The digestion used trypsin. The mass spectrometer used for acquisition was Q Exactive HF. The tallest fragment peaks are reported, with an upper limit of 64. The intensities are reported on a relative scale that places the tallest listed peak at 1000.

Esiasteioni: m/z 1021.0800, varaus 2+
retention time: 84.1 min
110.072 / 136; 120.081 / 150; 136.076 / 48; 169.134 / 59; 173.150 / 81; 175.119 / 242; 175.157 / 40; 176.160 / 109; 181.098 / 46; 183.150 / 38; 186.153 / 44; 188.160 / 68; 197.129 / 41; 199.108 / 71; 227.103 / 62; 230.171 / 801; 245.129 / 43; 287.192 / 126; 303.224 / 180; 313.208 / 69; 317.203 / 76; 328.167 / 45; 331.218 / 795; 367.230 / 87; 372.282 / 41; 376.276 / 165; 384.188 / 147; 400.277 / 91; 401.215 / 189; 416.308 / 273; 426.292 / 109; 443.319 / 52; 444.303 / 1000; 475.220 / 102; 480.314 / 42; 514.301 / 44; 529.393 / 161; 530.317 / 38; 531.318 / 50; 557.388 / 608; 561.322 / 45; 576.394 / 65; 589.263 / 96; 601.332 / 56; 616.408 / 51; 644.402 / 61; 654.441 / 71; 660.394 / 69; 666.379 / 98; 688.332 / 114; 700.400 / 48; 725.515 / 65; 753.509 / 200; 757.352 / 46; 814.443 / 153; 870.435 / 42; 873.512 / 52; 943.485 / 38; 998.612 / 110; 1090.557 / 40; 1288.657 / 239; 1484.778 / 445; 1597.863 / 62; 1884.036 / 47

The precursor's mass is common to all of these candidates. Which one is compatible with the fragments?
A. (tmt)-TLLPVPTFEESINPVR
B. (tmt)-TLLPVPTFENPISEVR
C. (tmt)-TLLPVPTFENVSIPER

Answer: C
Ion matches (b and y): 12 for A, 13 for B and 16 for C.

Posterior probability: 0.99
Fragment annotation:
- immonium F, 120.081
- int. PV-CO, 169.134
- y1, 175.119
- int. PT-H2O, 181.098
- int. PV, 197.129
- int. PT, 199.108
- int. PE, 227.103
- intact tag, 230.171
- a1, 303.224
- b1, 331.218
- y3-NH3, 384.188
- y3, 401.215
- a2, 416.308
- b2-H2O, 426.292
- b2, 444.303
- int. PTFE, 475.220
- y4, 514.301
- a3, 529.393
- b3, 557.388
- int. PTFEN, 589.263
- y5, 601.332
- b4, 654.441
- int. PTFENV, 688.332
- y6, 700.400
- a5, 725.515
- b5, 753.509
- y7, 814.443
- y8, 943.485
- y9, 1090.557
- y11, 1288.657
- y13, 1484.778
- y14, 1597.863
Likely also present: (tmt)-SPFVVNVAPPLDLSK(tmt), 2+, precursor 1021.11. Ions: y1 376.276, b3 561.322, y3 576.394, b4 660.394, y7 998.612